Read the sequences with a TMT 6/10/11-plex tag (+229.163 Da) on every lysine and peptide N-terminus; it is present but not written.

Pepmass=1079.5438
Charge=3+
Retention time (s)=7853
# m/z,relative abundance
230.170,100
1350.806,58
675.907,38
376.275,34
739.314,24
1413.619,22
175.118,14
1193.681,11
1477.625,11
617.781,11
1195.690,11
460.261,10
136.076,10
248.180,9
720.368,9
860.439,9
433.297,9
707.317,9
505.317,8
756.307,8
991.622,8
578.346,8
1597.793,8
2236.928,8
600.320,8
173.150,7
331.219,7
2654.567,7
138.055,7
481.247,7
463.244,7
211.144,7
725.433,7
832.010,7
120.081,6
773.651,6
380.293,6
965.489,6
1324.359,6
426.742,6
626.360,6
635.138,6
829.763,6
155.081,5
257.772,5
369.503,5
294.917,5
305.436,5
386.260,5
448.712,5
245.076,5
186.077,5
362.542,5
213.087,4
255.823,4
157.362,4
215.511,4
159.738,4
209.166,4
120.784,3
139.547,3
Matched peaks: 136.076: Imm-Y; 230.170: tag ion; 331.219: b1; 376.275: y1; 460.261: b2; 505.317: y2; 600.320: b4-64; 675.907: y7(2+); 860.439: b6-98; 991.622: y4; 1350.806: y7; 1477.625: b11-98
Top hit: TEM(ox)GLT(ph)EEDEDVLVPVYKEEK - 90%
Chemical formula: C130[13C]12H230N26[15N]3O51PS; Mass error: +0.9 ppm; Bond coverage: 6 of 20; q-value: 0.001

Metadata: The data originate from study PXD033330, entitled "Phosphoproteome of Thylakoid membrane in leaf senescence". Sample species: Arabidopsis thaliana. Cleaved with trypsin. Tandem mass spectra were obtained on Q Exactive.